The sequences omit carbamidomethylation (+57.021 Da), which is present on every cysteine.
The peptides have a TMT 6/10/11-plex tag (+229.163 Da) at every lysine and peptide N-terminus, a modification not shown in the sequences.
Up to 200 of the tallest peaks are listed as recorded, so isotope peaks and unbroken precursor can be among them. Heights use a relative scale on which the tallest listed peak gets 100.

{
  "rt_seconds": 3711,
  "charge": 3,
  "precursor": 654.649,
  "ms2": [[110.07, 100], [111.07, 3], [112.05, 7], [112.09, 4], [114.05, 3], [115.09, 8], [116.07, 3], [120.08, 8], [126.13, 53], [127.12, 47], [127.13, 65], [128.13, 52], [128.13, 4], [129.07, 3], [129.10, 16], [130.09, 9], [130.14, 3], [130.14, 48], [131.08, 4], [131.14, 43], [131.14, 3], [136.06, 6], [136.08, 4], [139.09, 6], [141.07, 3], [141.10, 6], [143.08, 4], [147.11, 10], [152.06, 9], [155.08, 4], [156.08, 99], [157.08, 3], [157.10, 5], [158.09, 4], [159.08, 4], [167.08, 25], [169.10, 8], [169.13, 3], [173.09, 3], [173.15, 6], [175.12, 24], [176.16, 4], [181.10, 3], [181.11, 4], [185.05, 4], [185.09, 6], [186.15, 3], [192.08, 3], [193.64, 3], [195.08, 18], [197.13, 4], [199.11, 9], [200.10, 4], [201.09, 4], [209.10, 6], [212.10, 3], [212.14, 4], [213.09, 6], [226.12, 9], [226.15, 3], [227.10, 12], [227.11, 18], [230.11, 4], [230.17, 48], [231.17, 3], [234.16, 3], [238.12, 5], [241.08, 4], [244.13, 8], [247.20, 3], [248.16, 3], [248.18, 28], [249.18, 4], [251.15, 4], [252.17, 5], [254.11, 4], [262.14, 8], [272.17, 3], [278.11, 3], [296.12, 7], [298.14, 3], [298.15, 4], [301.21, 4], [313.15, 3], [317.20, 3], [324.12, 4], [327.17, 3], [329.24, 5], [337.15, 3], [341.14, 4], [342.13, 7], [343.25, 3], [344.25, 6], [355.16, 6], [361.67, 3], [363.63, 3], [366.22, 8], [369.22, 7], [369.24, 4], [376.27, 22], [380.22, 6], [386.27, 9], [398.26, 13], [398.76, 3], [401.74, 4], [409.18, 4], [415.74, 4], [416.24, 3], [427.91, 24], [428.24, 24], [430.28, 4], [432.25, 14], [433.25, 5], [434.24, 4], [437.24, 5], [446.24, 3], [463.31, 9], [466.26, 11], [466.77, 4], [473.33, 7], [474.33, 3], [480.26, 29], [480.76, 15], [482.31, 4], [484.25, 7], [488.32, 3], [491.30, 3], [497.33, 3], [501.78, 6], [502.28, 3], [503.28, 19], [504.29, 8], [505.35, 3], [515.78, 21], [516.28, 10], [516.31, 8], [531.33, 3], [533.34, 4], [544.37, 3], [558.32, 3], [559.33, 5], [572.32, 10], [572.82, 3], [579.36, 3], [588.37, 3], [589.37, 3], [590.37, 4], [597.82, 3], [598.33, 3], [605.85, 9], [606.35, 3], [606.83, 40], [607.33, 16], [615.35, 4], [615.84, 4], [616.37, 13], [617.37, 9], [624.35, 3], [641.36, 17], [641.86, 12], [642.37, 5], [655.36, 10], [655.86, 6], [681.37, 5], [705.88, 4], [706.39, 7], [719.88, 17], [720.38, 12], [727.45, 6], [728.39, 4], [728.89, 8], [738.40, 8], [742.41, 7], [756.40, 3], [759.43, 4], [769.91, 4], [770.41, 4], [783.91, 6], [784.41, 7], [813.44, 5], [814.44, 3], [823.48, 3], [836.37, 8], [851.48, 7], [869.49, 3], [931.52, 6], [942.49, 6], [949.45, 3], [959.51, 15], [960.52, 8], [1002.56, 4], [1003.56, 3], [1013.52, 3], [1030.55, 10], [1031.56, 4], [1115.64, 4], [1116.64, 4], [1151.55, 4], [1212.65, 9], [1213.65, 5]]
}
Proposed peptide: RFPEAEALS(ph)PEQAAH
Match probability: 99%
Modifications: phosphorylation on S9 | Explained intensity: 52% | Backbone bonds with an ion: 10 of 14
Annotated peaks: 110.07 H immonium; 156.08 y1; 127.13 reporter ion; 126.13 reporter ion; 128.13 reporter ion; 130.14 reporter ion; 230.17 whole tag; 127.12 reporter ion; 131.14 reporter ion; 606.83 b9-H3PO4++; 480.26 b6++; 515.78 b7++; 227.11 y2; 719.88 b11-H3PO4++; 607.33 b9-H3PO4++ isotope; 959.51 b6; 480.76 b6++ isotope; 720.38 b11-H3PO4++ isotope; 516.28 b7++ isotope; 572.32 b8++; 1030.55 b7; 1212.65 b9-H3PO4; 386.27 b1; 120.08 F immonium; 516.31 b2-NH3; 960.52 b6 isotope; 784.41 b12-H3PO4++ isotope; 742.41 b4-NH3; 380.22 b4++; 355.16 internal-PEQ; 931.52 a6; 209.10 y2-H2O; 783.91 b12-H3PO4++; 942.49 b6-NH3; 1213.65 b9-H3PO4 isotope; 813.44 b5-NH3; 1002.56 a7; 759.43 b4; 415.74 b5++; 298.15 y3; 533.34 b2; 128.13 reporter ion; 112.09 R-NH3 immonium; 1031.56 b7 isotope; 409.18 y4-NH3; 131.14 reporter ion; 298.14 internal-PEA; 130.14 reporter ion; 1013.52 b7-NH3; 572.82 b8++ isotope; 337.15 internal-PEQ-H2O; 157.08 y1 isotope; 416.24 b5++ isotope; 231.17 whole tag isotope; 111.07 H immonium isotope; 1003.56 a7 isotope; 193.64 b1++; 505.35 a2

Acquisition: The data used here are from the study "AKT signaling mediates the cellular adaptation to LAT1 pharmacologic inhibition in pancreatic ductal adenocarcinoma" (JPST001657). The sample material stems from Homo sapiens. The study asks how pancreatic cancer cells adapt to pharmacologic inhibition of the amino acid transporter LAT1. MIA PaCa-2 cells were treated with the LAT1 inhibitor JPH203, and a second experiment combined it with the AKT inhibitor MK-2206. Each experiment is one TMT-multiplexed set: the phosphoproteomics set was enriched by IMAC and run as several fractions, and the combination set was run as two runs. Digestion of the proteins employed trypsin. The spectra were recorded on Q Exactive.